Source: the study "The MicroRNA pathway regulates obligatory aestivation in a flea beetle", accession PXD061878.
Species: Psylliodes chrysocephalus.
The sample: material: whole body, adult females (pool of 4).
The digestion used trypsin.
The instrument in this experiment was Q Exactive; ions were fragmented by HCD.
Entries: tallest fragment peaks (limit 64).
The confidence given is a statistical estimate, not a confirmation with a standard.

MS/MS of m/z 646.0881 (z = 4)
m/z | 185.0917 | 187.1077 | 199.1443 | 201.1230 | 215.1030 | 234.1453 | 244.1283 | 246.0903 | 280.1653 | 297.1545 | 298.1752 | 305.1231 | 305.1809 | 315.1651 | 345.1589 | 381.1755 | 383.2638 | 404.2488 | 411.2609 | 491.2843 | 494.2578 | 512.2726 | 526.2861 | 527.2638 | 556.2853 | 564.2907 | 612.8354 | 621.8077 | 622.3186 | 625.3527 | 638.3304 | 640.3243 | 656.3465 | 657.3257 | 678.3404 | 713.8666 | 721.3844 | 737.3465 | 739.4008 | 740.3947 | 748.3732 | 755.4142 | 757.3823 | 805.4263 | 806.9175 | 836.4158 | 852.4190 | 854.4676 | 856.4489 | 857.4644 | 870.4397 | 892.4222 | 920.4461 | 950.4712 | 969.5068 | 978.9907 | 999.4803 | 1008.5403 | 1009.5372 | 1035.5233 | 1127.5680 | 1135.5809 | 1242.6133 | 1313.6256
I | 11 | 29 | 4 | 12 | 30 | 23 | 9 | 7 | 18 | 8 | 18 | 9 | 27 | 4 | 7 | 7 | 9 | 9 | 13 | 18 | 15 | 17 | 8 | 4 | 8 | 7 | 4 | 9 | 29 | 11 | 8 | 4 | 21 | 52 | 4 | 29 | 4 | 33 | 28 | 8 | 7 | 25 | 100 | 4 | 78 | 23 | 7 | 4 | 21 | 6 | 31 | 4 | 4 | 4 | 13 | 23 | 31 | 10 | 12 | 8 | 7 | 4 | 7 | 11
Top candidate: VDPSIIGGMVVSIADKYVDMSVASK (99%)
Monoisotopic mass: 2580.3179 Da
Precursor mass error: +2.1 ppm
Intensity explained: 84%
Cleavages seen: 21 of 24
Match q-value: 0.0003
Source protein: Oligomycin sensitivity conferral protein (PSYICH_LOCUS4849, A0A9P0CPJ2)
Residues: 173-197
Precursor neutral mass: 2580.323 Da
Order not fixed by the main ion series: V1-D2, S4-I5, S24-K25
Annotated peaks: y14^2 757.38, y15^2 806.92, y12^2 657.33, y7 737.35, y9 999.48, b9 870.44, b2 215.10, a2 187.11, y13^2 713.87, y6 622.32, b8 739.40, y3 305.18, y19^2 978.99, y8 836.42, y2 234.15, y16^2 856.45, internal PSI 298.18, y5 491.28, internal PSI-H2O 280.17, b5 512.27, b5-H2O 494.26, internal PSII 411.26, b10 969.51, internal SI 201.12, internal PS 185.09, y12 1313.63, b6 625.35, y4 404.25, y11^2 621.81, internal DK 244.13, y20^2 1035.52, y14-H2O^2 748.37, b9-H2O 852.42, internal GGMV 345.16, internal GGM 246.09, y10^2 564.29, b4-H2O 381.18, y10 1127.57, y11 1242.61, y18^2 950.47, y22^2 1135.58, b8-H2O 721.38, internal VV 199.14, internal ADK 315.17